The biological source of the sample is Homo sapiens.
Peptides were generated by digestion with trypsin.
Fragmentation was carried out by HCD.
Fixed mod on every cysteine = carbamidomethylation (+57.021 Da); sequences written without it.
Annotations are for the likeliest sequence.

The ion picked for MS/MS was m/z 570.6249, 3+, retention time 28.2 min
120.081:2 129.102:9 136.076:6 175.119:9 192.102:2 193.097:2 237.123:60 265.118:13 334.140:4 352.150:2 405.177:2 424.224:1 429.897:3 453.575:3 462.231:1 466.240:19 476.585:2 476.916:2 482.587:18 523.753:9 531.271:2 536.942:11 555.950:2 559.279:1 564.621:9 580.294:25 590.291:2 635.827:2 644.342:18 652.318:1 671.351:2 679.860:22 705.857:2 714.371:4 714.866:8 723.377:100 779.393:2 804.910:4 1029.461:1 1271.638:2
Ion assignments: 175.119 y1; 462.231 y4; 590.291 y5; 466.240 y8^2; 523.753 y9^2; 580.294 y10^2; 644.342 y11^2; 679.860 y12^2; 453.575 y12^3; 723.377 y13^2; 482.587 y13^3; 804.910 y14^2; 536.942 y14^3; 265.118 b2; 352.150 b3; 779.393 b7; 635.827 y11-17^2; 671.351 y12-17^2; 714.371 y13-18^2; 714.866 y13-17^2; 334.140 b3-18; 405.177 b4-18; 237.123 a2; 564.621 precursor-18^3; 136.076 imm Y
Peptide matches:
  TYSAKLDNARQSAER - firm
Modified residues: none
Formula: C70H116N24O26
Precursor mass error: +2.1 ppm
Share of listed intensity explained: 91%
Order taken from the database: N8-R10, S12-E14